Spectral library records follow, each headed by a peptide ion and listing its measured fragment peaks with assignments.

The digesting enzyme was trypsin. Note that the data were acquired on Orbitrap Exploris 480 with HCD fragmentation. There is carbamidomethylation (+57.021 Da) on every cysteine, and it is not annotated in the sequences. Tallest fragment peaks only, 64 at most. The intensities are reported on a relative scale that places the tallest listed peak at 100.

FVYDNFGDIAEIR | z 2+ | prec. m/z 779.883
101.071	7	?
120.081	56	imm F
136.076	61	imm Y
147.113	9	?
155.082	8	?
172.108	18	?
175.119	17	y1+
182.092	11	?
200.103	44	?
203.121	41	?
218.150	15	?
219.149	100	a2+
231.116	20	?
247.144	51	b2+
268.164	8	?
272.170	9	?
279.097	15	internal YD
286.139	7	internal GDI
288.203	20	y2+
295.176	9	?
296.159	13	?
313.186	56	?
339.203	10	?
367.236	7	?
388.256	7	?
393.139	10	internal YDN
394.243	7	?
395.230	9	?
412.256	7	?
417.246	8	y3+
459.292	8	?
468.292	21	?
488.282	17	y4+
509.280	9	?
510.256	15	?
581.292	15	?
587.351	22	?
598.324	7	?
601.365	26	y5+
622.252	7	b5-NH3+
631.356	20	?
702.392	34	?
715.406	16	?
716.390	21	y6+
770.929	21	?
773.414	80	y7+
815.473	23	?
862.478	69	?
920.481	34	y8+
930.466	7	?
961.546	33	?
1032.581	23	?
1034.525	36	y9+
1049.579	13	?
1050.569	8	?
1147.608	59	?
1149.552	49	y10+
1164.598	14	?
1165.616	10	?
1246.678	50	?
1295.598	9	y11-NH3+
1312.614	78	y11+
1327.670	23	?
1359.758	17	?
Posterior probability: 99%

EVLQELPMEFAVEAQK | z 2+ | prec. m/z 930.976
101.071	4	imm Q
120.081	8	imm F
136.076	24	?
147.113	4	y1+
201.123	10	a2+
229.118	15	b2+
242.150	15	internal LQ
258.108	12	internal QE
314.185	3	?
324.192	6	b3-H2O+
341.218	3	internal VLQ
342.204	6	b3+
346.209	4	y3+
354.165	4	?
371.192	20	internal LQE
452.249	5	b4-H2O+
470.261	6	b4+
471.251	3	?
475.251	9	y4+
484.278	4	internal LQEL
528.244	6	?
574.320	4	y5+
575.289	3	y10++
576.251	4	internal PMEFA
581.293	9	b5-H2O+
582.281	5	b5-NH3+
599.304	17	b5+
614.362	20	?
633.300	3	?
645.358	4	y6+
675.317	4	internal PMEFAV
684.393	3	a6+
712.388	6	b6+
720.332	5	?
729.386	6	?
734.893	9	?
786.393	3	?
792.426	5	y7+
804.361	5	?
842.474	7	?
867.409	3	?
875.393	4	?
880.384	3	?
921.467	4	y8+
941.541	3	?
1003.457	3	?
1052.513	3	y9+
1056.568	6	?
1127.615	5	?
1128.587	3	?
1149.560	100	y10+
1154.470	3	?
1155.480	4	?
1176.431	4	?
1199.604	4	?
1259.484	3	?
1262.646	20	y11+
1269.499	6	?
1270.504	6	?
1323.477	11	?
1371.737	3	?
1391.687	18	y12+
1502.723	5	y13-NH3+
1519.750	5	y13+
Posterior probability: 99%

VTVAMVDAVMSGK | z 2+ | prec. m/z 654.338
101.071	21	?
102.055	21	?
104.053	15	imm M
110.071	31	?
120.081	85	?
124.039	27	?
129.102	42	y1-H2O+
130.086	29	y1-NH3+
136.076	83	?
143.117	24	?
147.113	36	y1+
157.134	17	?
171.112	26	?
173.128	74	a2+
175.119	23	?
183.113	36	b2-H2O+
185.092	36	?
185.129	15	?
185.165	49	?
186.088	15	?
188.037	24	?
201.123	100	b2+
205.064	57	?
213.160	38	?
223.108	44	?
244.108	15	?
249.124	36	?
251.102	20	?
256.128	26	?
277.117	23	?
282.180	86	b3-H2O+
289.161	16	?
291.167	15	y3+
300.191	24	b3+
302.152	16	internal VAM
318.149	26	internal VMS
371.229	15	b4+
422.205	26	y4+
545.304	15	?
549.278	16	?
571.353	20	?
592.315	16	y6+
636.333	19	?
692.422	20	?
703.359	16	?
707.343	56	y7+
785.412	18	?
791.435	17	?
806.409	56	y8+
816.451	17	?
819.406	34	?
824.421	15	?
856.475	18	?
905.481	25	?
908.510	68	?
918.471	38	?
937.445	74	y9+
989.514	34	?
1008.481	98	y10+
1094.602	25	?
1102.586	34	?
1103.605	21	?
1107.555	51	y11+
1157.580	30	?
Posterior probability: 99%

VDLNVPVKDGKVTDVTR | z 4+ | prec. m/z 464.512
102.055	42	?
110.071	25	?
120.081	62	?
129.102	59	?
130.050	13	?
136.076	16	?
143.118	42	?
147.113	25	?
157.133	20	?
169.061	27	?
169.097	23	?
169.133	21	?
171.113	16	?
175.119	21	y1+
185.129	16	?
185.164	32	?
186.123	33	?
187.108	31	a2+
197.128	28	?
199.180	16	?
201.123	64	?
213.160	14	?
215.102	28	b2+
215.139	23	?
228.134	42	?
229.116	25	?
233.164	26	?
237.135	32	?
243.133	19	?
261.158	16	?
284.196	14	?
298.103	29	?
323.135	17	?
325.223	13	internal PVK
335.200	26	?
343.161	48	internal DLN
369.139	18	?
375.235	15	y3+
393.160	13	?
397.719	26	?
414.246	13	?
447.253	25	?
474.266	13	?
490.260	15	y4+
503.793	27	?
531.277	44	?
539.314	35	?
559.810	19	y10++
587.353	14	?
591.308	42	y5+
625.366	14	internal PVKDGK
644.359	20	?
657.372	77	?
657.872	100	y12++
669.393	41	?
686.418	27	?
690.378	24	y6+
707.409	19	y13++
714.378	24	?
757.446	19	?
764.429	19	y14++
794.430	14	?
875.493	16	y8+
990.525	31	y9+
Posterior probability: 99%

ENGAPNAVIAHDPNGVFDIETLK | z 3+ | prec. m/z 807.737
102.055	14	a1+
120.081	15	imm F
129.102	12	y1-H2O+
136.076	61	?
138.055	16	?
147.113	15	y1+
212.103	22	internal PN
214.155	17	?
216.098	11	a2+
219.079	10	?
226.082	49	b2-H2O+
242.149	12	?
244.093	18	b2+
244.165	12	?
255.109	10	?
283.104	91	b3-H2O+
283.141	25	internal APN
299.138	55	?
301.114	45	b3+
309.118	27	?
326.145	22	?
327.131	37	internal DPN
344.156	16	a4+
354.139	22	b4-H2O+
361.246	12	y3+
372.150	16	b4+
382.208	22	internal PNAV
495.291	15	internal PNAVI
549.341	12	?
566.327	12	internal PNAVIA
603.372	16	y5+
636.276	13	b7-H2O+
666.335	10	?
718.407	12	y6+
778.395	10	y14++
813.435	12	?
818.416	32	?
834.931	15	y15++
863.955	12	?
865.469	28	y7+
884.469	14	y16++
912.516	20	?
914.483	20	?
919.992	10	y17++
940.033	42	?
977.012	11	y18++
979.001	36	?
990.554	14	?
1025.536	100	y19++
1035.539	29	?
1047.588	12	?
1048.076	19	?
1089.576	16	y21++
1090.060	19	?
1090.547	13	?
1092.085	28	?
1097.592	20	?
1232.655	61	y11+
1267.708	12	?
1330.713	23	?
1331.703	24	?
1347.684	18	y12+
1484.734	17	y13+
1555.762	15	y14+
Posterior probability: 99%

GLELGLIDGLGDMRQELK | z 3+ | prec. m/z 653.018
101.071	8	imm Q
102.055	18	imm E
104.053	7	imm M
120.081	23	?
129.102	27	y1-H2O+
130.086	10	y1-NH3+
136.076	15	?
143.118	100	a2+
147.113	25	y1+
157.097	16	?
171.113	85	b2+
175.119	13	?
199.107	9	?
199.180	11	?
201.124	7	internal ID-CO
215.139	13	internal LE-CO
219.149	14	?
229.118	6	internal ID
243.133	9	internal LE
247.144	8	?
260.196	17	y2+
284.197	9	internal LGL
300.155	45	b3+
311.168	7	?
316.114	6	?
376.187	6	?
441.772	12	?
444.717	11	?
539.280	8	?
540.826	8	?
555.325	6	?
571.324	25	?
573.800	25	y10++
589.332	9	?
603.797	7	?
604.306	7	?
619.321	8	?
620.326	11	?
621.322	8	?
631.313	21	y11++
687.855	26	y12++
744.396	13	y13++
772.907	63	y14++
791.382	7	?
794.898	13	?
804.438	12	y6+
809.419	6	?
829.449	28	y15++
838.462	6	?
852.417	22	?
882.540	15	?
884.968	6	y16-H2O++
888.426	18	?
893.972	21	y16++
901.944	11	?
930.462	40	?
938.468	7	?
976.487	15	y8+
1075.519	13	?
1080.642	13	?
1146.591	14	y10+
1176.563	20	?
1261.617	15	y11+
1275.639	13	?
Posterior probability: 99%